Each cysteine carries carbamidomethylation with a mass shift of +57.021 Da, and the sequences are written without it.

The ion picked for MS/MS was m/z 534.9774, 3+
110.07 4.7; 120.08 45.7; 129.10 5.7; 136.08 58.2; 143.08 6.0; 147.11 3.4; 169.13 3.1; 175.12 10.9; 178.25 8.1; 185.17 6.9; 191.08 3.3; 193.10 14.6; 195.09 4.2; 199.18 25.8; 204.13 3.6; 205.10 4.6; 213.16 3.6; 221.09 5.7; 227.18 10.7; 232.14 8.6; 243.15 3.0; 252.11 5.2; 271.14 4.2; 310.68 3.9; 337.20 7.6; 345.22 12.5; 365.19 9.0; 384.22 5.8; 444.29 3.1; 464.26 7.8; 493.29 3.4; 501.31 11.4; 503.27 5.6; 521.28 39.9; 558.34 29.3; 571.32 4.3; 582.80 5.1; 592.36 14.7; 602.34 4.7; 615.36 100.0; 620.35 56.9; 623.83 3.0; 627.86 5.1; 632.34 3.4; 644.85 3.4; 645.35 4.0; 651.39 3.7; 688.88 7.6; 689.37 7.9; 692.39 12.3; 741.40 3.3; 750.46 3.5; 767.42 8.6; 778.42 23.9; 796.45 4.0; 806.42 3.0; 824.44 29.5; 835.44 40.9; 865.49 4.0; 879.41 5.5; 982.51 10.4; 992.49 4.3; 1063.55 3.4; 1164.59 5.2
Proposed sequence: LILVTAITPTPAGEGK, carrying a sodium ion in place of a proton (+21.982 Da) at an undetermined site
Certainty: low
Close rivals: -
Peak identities: {"199.18": "a2", "227.18": "b2", "689.37": "y14^2 iso1", "688.88": "y14^2", "129.10": "y1-H2O", "879.41": "y9", "1164.59": "y12", "582.80": "y12^2", "992.49": "y10", "204.13": "y2", "632.34": "y13^2", "1063.55": "y11", "147.11": "y1", "623.83": "y13-NH3^2"}

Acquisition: Species sampled: Moorella thermoacetica ATCC 39073. Conditions of this sample: strain: ATCC 39073. Cleaved with trypsin. The mass spectrometer used was Orbitrap Fusion Lumos, with HCD as the fragmentation method.